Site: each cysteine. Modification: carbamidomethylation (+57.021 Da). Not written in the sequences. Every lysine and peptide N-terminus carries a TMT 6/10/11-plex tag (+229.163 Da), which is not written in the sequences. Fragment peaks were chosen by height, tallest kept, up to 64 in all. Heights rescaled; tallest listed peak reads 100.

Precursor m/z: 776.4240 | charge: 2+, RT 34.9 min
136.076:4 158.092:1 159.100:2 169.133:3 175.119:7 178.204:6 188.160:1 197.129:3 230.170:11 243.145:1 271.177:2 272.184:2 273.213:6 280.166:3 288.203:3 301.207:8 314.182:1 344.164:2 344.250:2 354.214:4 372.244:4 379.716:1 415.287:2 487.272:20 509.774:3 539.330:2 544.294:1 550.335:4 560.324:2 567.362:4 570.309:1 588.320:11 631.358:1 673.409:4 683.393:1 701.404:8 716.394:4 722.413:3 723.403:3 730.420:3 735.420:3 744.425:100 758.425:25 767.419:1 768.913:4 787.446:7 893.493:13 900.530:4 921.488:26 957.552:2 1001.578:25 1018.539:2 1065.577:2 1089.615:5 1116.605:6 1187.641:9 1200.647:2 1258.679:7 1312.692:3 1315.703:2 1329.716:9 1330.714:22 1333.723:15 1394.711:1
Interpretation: AADTIGYPVM[+15.9949]IR
Confidence in the match: 0.99
Competing matches: -
Modified residues: oxidation on M10; Molecular formula: C66[13C]4H115N16[15N]O20S; Monoisotopic mass: 1550.8330 Da; Bonds covered: 10 of 11; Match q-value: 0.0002; Organism: Mus musculus; Order not shown by the fragments: V9-M10
Matched peaks:
ion	m/z
Imm-Y	136.076
y(1)-NH3	158.092
y(1)	175.119
intact tag	230.170
y(2)-NH3	271.177
a(1)	273.213
y(2)	288.203
b(1)	301.207
PVM[+15.9949] internal	344.164
a(2)	344.250
b(2)	372.244
b(3)	487.272
a(4)	560.324
y(5)-CH4SO	567.362
b(4)-H2O	570.309
b(4)	588.320
y(5)	631.358
a(5)	673.409
b(5)-H2O	683.393
b(5)	701.404
y(6)-CH4SO	730.420
p-CH4SO 2+	744.425
b(6)	758.425
p-H2O 2+	767.419
y(7)-CH4SO	787.446
a(7)	893.493
y(8)-CH4SO	900.530
b(7)	921.488
y(9)-CH4SO	1001.578
b(8)	1018.539
y(9)	1065.577
y(10)-CH4SO	1116.605
y(11)-CH4SO	1187.641
b(10)-CH4SO	1200.647

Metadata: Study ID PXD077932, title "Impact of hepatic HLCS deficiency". The biological material was derived from Mus musculus. Recorded for this sample: run type: fraction series; material: liver; genotype: Hlcs floxed; time: 24 h fasted; tmt mix: eGFP-injected control and iCre-injected Hlcs liver knockout; fraction: 1. Enzyme used for proteolysis: trypsin. Instrument = Orbitrap Fusion Lumos; fragmentation = HCD.